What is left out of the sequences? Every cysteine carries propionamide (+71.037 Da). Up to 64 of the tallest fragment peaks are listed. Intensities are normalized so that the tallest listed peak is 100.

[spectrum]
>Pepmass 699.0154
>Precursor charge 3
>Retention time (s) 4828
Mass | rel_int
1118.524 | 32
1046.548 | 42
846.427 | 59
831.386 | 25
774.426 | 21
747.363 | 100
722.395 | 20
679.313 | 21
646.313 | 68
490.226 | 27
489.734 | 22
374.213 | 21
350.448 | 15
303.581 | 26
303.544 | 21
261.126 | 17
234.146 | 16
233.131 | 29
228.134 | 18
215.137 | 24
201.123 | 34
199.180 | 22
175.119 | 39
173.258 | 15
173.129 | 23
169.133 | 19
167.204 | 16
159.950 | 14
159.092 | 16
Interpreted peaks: {"175.12": "y1", "490.23": "y4", "646.31": "y6", "747.36": "y7", "846.43": "y8", "1046.55": "y10", "261.13": "b2", "374.21": "b3", "831.39": "b7", "1118.52": "b10-18", "233.13": "a2", "173.13": "internal SI-28", "201.12": "internal SI"}
Proposed sequence: M(ox)ILLDDNFASIVTGVEEGR
Assignment confidence: 0.99
PTMs: oxidation on M1
Chemical formula: C90H147N23O32S
Bond coverage: 9 of 18
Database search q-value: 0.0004
Observed mass: 2094.024 Da
Cleavage: one end was not made by the enzyme
Stretches of unproven order: M1-I2, L4-N7, F8-A9, S10-I11, G14-V15, E16-G18

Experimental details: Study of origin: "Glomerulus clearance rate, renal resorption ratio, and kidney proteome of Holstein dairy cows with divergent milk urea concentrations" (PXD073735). The origin of the sample is Bos taurus. Sample conditions: strain: German Holstein; material: kidney cortex and medulla; medium: total mixed ration, 15% crude protein. Proteolytic enzyme: trypsin. MS instrument: Q Exactive HF.